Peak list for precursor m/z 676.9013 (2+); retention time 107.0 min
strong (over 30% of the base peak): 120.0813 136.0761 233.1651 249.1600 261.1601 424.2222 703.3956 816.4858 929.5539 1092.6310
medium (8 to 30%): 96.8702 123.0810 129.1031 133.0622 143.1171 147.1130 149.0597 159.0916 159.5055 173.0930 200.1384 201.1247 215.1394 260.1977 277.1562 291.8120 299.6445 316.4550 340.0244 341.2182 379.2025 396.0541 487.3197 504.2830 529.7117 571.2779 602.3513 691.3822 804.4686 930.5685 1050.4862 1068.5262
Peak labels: 147.1130 y1 +K, 260.1977 y2 +L, 487.3197 y4 +NI, 602.3513 y5 +D, 703.3956 y6 +T, 816.4858 y7 +L, 929.5539 y8 +I, 1092.6310 y9 +Y, 261.1601 b2 +LF, 424.2222 b3 +Y, 129.1031 y1-H2O, 233.1651 a2, 215.1394 LT internal, 249.1600 YI-CO internal, 277.1562 YI internal, 341.2182 NIL internal, 120.0813 imm(F), 136.0761 imm(Y)
First choice: LFYILTDNILK
Confidence: 90%
PTMs: none
Molecular formula: C66H105N13O17
Monoisotopic mass: 1351.7751 Da
Mass error: +9.5 ppm
Intensity explained: 72%
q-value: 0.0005
Protein match: Protein DOP1 (DOP1, Q03921)
Protein positions: 807-817
Neutral mass: 1351.788 Da

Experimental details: The sample is from Saccharomyces cerevisiae. The protease here was trypsin. MS/MS on Q Exactive, fragmentation by HCD.